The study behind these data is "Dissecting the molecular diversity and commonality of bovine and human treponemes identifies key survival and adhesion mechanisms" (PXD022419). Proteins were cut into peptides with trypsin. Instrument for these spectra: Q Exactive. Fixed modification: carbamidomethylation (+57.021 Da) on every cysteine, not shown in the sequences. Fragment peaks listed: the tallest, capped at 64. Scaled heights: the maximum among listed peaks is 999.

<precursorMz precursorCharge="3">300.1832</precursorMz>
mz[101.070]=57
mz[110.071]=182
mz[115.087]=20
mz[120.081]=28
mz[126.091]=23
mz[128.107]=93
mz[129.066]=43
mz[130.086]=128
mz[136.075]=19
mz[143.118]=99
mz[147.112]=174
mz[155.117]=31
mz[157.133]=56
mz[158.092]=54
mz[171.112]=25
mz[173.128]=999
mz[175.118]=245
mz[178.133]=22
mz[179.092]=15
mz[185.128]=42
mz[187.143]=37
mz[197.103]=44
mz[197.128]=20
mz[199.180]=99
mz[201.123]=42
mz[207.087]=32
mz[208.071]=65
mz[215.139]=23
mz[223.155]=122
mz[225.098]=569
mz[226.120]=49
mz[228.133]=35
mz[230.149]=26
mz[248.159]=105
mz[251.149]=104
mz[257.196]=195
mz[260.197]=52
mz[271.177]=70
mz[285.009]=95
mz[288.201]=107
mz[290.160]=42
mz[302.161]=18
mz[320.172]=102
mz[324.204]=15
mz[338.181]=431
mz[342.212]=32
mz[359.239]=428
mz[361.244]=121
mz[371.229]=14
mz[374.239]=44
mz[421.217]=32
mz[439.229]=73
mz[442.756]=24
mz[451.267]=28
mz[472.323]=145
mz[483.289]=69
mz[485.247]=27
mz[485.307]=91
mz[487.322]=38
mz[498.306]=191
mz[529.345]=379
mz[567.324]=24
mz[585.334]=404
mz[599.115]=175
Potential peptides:
#1 SLISHITK 0.99
Modifications: none
Molecular formula: C40H71N11O12
Calculated mass: 897.5284 Da
Explained intensity: 42%
Bonds covered: 6 of 7
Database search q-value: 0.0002
Source protein: Flagellar Assembly Protein A N-terminal region domain-containing protein (HMPREF9195_01537, A0AA87NLS8)
Peak labels: a2 at 173.128 | internal ISH at 338.181 | y5 at 585.334 | y4 at 498.306 | imm(H) at 110.071 | y1 at 147.112 | y1-NH3 at 130.086 | y3 at 361.244 | y2 at 248.159 | internal ISH-H2O at 320.172 | internal SHIT at 439.229 | b2 at 201.123 | internal LISH at 451.267 | y2-H2O at 230.149 | y5-H2O at 567.324